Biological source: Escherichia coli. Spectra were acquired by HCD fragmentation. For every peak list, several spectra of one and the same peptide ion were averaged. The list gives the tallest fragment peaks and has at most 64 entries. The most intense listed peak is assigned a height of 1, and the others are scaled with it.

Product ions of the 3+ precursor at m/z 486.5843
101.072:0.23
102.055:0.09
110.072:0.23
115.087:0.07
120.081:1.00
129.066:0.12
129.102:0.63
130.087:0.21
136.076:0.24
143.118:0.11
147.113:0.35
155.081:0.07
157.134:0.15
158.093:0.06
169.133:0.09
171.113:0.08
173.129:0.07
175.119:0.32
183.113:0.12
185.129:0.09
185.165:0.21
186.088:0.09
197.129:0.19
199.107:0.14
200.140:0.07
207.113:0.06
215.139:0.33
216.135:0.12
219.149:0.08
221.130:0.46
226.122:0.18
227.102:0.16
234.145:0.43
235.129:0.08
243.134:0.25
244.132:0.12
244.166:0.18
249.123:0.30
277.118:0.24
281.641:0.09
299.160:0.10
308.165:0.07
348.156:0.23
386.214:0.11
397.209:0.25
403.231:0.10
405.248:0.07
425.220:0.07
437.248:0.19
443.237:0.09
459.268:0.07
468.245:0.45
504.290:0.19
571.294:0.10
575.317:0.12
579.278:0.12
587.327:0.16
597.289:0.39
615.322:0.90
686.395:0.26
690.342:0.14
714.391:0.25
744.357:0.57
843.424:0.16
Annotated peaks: 147.113 [y1 +K], 234.145 [y2 +S], 397.209 [y3 +Y], 199.107 [y3 2+], 468.245 [y4 +A], 597.289 [y5 +E], 744.357 [y6 +F], 843.424 [y7 +V], 386.214 [b4], 244.132 [b5 2+ +T], 615.322 [b6 +Q], 308.165 [b6 2+], 714.391 [b7 +V], 129.102 [y1-H2O], 130.087 [y1-NH3], 216.135 [y2-H2O], 579.278 [y5-H2O], 235.129 [b5-H2O 2+], 299.160 [b6-H2O 2+], 587.327 [a6], 686.395 [a7], 249.123 [int. FE-CO], 277.118 [int. FE], 348.156 [int. FEA], 101.072 [immonium Q], 102.055 [immonium E], 120.081 [immonium F], 136.076 [immonium Y]
Sequence: ARGTTQVFEAYSK, confident
Matched intensity: 62%
Bond coverage: 9 of 12
Protein: Erythronate-4-phosphate dehydrogenase (pdxB, P05459)
Order not fixed by the main ion series: A1-T4